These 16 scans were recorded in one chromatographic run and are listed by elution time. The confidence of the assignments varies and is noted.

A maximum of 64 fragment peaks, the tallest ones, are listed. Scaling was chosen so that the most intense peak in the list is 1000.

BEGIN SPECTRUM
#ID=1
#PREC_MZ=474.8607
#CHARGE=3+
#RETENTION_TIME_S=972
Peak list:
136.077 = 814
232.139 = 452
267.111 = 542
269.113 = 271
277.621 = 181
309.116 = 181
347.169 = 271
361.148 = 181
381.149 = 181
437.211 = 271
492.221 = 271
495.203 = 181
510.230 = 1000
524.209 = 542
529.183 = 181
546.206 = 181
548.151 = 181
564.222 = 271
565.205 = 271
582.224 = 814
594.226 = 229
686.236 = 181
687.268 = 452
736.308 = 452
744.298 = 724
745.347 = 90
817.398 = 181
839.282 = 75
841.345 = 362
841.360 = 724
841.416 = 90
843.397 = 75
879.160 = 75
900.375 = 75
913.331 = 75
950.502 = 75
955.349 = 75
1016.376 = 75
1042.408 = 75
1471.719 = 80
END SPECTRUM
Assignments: none made
Match: no reliable match
Neutral mass: 1421.560 Da

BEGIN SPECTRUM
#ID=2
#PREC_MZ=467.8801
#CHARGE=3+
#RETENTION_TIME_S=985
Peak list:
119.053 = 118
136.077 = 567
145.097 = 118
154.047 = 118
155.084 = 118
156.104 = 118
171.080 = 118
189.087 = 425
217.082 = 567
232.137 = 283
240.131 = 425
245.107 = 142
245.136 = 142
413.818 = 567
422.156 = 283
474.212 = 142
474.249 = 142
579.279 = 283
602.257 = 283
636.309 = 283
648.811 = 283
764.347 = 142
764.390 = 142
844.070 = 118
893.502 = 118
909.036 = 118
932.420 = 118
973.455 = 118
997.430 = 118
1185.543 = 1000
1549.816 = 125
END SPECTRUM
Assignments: none made
Match: unassigned
Neutral mass: 1400.618 Da

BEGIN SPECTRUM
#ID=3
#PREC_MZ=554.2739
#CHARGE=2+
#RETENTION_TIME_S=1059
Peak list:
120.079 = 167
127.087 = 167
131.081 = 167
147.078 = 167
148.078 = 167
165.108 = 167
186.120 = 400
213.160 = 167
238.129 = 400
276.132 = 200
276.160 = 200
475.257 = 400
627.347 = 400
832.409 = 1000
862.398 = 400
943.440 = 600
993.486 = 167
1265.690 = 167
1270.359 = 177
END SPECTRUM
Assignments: 120.079 -> immonium F, 276.132 -> b2, 475.257 -> y4, 832.409 -> y7, 862.398 -> b7, 943.440 -> y8-NH3
Match: FQEVEQTAR [very low]
Neutral mass: 1106.533 Da

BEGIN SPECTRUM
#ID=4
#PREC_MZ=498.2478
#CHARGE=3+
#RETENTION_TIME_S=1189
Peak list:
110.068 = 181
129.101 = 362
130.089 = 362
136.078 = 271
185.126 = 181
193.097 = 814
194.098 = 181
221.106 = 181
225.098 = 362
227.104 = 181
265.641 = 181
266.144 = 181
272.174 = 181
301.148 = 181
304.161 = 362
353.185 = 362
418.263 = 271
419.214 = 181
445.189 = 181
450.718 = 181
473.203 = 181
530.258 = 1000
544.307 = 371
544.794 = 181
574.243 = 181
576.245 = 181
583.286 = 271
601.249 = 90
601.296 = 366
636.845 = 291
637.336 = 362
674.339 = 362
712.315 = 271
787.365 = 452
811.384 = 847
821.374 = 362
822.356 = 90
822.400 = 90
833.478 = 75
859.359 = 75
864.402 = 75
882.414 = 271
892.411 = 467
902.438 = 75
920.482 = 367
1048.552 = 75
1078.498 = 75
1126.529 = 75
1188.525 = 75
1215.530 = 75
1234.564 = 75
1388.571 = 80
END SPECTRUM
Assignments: none made
Match: no reliable match
Neutral mass: 1491.722 Da

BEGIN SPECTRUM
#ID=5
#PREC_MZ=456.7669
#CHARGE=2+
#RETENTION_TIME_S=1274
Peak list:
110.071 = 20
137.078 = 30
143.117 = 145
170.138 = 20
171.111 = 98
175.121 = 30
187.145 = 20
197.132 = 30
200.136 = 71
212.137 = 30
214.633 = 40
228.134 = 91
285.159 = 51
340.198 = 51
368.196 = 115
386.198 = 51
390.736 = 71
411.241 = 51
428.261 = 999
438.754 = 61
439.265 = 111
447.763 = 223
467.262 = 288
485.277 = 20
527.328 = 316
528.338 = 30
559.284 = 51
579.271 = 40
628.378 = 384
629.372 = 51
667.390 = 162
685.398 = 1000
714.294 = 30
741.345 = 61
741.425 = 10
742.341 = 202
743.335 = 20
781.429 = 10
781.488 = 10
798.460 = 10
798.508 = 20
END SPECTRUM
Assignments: none made
Match: not identified
Neutral mass: 911.519 Da

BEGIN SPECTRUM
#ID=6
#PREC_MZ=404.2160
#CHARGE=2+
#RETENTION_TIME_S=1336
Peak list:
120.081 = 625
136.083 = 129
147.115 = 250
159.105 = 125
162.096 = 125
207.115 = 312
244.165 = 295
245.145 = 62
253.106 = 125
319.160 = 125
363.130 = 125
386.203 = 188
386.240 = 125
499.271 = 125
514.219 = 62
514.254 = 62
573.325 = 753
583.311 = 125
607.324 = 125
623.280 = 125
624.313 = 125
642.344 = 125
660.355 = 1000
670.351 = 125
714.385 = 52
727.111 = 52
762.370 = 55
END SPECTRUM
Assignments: 120.081 -> immonium F, 147.115 -> y1, 207.115 -> a2, 244.165 -> y2, 573.325 -> y5, 642.344 -> y6-H2O, 660.355 -> y6
Match: FSTDLPK [moderate]
Neutral mass: 806.417 Da

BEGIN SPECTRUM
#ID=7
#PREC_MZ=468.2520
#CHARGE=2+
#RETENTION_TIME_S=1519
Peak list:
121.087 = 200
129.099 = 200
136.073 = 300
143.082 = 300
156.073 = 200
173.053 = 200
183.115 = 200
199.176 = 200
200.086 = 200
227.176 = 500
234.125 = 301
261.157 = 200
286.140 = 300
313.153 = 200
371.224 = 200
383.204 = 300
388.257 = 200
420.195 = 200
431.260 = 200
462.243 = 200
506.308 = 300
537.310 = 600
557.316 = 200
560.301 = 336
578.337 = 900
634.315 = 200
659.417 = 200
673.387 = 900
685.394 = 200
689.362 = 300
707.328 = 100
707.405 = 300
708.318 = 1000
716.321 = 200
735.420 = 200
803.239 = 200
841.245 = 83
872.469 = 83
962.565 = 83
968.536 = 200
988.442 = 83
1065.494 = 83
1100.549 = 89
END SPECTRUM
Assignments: none made
Match: unknown
Neutral mass: 934.489 Da

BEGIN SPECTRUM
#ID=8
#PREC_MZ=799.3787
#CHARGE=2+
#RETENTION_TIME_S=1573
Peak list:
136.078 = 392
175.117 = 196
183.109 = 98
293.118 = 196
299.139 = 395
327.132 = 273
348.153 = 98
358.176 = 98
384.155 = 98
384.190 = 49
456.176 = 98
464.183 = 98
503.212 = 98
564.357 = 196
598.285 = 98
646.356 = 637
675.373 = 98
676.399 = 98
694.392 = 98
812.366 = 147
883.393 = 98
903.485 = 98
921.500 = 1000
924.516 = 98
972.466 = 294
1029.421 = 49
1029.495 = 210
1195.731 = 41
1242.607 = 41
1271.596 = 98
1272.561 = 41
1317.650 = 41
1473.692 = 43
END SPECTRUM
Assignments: 136.078 -> immonium Y, 299.139 -> a2, 327.132 -> b2, 358.176 -> int(PPY), 456.176 -> b3, 646.356 -> y6, 972.466 -> y9, 1029.495 -> y10
Match: YYELGPNDPPYAAK [high]
Mass error: -2.0 ppm | Intensity explained: 42% | Neutral mass: 1596.743 Da | Order not fixed by the main ion series: P6-D8, P9-K14

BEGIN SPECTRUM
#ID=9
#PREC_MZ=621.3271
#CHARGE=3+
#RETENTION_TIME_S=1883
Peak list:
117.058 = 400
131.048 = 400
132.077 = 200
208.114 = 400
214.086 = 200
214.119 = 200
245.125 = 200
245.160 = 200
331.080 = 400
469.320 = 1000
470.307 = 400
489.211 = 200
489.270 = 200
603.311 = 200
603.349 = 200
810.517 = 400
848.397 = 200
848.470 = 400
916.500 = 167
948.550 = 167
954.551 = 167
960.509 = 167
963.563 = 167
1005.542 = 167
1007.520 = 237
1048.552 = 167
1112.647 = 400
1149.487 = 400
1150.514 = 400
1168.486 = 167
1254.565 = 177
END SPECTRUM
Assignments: none made
Match: no peptide assigned
Neutral mass: 1860.959 Da

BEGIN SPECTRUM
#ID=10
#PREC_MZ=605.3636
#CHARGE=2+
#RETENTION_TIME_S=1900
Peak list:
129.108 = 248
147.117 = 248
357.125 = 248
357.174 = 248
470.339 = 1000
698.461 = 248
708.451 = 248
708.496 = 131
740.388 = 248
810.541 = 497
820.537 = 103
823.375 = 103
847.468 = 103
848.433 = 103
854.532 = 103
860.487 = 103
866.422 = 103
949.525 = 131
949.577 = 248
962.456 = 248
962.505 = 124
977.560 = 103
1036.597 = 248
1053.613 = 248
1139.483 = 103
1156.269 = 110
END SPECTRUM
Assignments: 357.174 -> int(NEL), 470.339 -> y4, 740.388 -> b7, 810.541 -> y7, 1036.597 -> y9-NH3, 1053.613 -> y9
Match: GVNELNIPIIK [low]
Neutral mass: 1208.713 Da

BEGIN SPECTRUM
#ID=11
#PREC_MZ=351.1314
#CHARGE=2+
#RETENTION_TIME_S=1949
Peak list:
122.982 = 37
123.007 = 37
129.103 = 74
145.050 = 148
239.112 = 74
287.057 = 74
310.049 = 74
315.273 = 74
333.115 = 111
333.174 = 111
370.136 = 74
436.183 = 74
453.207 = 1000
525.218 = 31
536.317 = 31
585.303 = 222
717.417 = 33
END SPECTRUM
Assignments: none made
Match: no peptide assigned
Neutral mass: 700.248 Da

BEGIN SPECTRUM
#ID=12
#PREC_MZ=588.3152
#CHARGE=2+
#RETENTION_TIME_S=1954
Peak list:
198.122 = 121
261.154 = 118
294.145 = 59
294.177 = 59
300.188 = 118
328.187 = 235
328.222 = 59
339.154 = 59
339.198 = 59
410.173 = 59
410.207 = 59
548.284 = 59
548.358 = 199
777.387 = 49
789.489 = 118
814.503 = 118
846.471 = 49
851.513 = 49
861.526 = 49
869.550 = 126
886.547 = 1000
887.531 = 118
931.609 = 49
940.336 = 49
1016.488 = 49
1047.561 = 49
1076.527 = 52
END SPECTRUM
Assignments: 548.358 -> y4, 789.489 -> y6, 886.547 -> y7
Match: EC(cam)PQILFLR [low]
Neutral mass: 1174.616 Da

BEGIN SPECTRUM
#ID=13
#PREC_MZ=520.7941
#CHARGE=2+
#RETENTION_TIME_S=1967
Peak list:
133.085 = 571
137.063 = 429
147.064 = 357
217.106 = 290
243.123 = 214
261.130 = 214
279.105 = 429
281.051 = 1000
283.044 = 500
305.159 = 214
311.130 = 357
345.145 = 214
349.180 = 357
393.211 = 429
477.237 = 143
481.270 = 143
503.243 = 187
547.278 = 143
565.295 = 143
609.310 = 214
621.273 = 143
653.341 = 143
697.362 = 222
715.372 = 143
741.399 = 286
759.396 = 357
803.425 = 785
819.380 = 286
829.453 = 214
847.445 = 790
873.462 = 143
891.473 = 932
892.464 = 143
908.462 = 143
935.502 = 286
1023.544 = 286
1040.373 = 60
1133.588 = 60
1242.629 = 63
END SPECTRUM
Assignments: none made
Match: unidentified
Neutral mass: 1039.574 Da

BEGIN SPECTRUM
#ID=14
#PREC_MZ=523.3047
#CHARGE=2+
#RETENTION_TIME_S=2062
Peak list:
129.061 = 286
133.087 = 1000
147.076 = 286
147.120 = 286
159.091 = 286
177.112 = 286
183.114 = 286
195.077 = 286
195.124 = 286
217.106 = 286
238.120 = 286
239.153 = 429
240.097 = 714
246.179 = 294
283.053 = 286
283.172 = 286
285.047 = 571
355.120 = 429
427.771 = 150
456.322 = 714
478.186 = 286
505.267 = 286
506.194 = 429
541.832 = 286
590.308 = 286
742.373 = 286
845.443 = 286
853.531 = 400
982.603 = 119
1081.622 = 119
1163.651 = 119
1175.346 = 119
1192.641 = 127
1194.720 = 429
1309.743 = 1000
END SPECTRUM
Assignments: none made
Match: unknown
Neutral mass: 1044.595 Da

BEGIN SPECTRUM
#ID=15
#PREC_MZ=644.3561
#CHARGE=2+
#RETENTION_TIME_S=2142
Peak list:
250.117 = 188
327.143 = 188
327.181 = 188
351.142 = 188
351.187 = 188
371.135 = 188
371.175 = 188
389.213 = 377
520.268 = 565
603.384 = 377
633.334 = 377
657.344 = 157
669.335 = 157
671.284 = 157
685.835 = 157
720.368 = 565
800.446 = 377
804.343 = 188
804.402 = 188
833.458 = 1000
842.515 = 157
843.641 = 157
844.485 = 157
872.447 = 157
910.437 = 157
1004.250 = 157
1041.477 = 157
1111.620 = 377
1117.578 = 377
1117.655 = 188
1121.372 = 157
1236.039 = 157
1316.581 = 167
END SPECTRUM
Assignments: 389.213 -> y3, 633.334 -> y5, 720.368 -> y6, 833.458 -> y7
Match: GIGNLLSIMNQK [moderate]
Neutral mass: 1286.698 Da

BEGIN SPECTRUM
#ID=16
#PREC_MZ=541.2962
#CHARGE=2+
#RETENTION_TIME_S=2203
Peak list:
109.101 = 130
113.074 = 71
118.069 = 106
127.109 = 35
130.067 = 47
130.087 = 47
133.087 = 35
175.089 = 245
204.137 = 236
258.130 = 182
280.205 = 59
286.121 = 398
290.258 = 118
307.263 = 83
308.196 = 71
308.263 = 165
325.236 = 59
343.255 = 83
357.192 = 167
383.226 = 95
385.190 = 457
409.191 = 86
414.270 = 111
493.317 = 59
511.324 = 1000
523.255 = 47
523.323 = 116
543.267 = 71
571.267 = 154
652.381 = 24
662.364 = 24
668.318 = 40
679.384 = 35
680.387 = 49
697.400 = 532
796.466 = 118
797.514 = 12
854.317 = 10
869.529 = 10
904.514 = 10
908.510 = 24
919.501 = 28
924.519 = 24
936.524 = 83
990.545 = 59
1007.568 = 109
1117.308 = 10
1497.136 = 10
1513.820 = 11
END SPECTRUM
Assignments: none made
Match: unassigned
Neutral mass: 1080.578 Da

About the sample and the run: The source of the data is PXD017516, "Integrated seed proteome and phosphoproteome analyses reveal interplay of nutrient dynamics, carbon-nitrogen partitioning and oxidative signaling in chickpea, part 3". The sample was prepared from Cicer arietinum. The proteins had been digested by trypsin. MS instrument: TripleTOF 6600.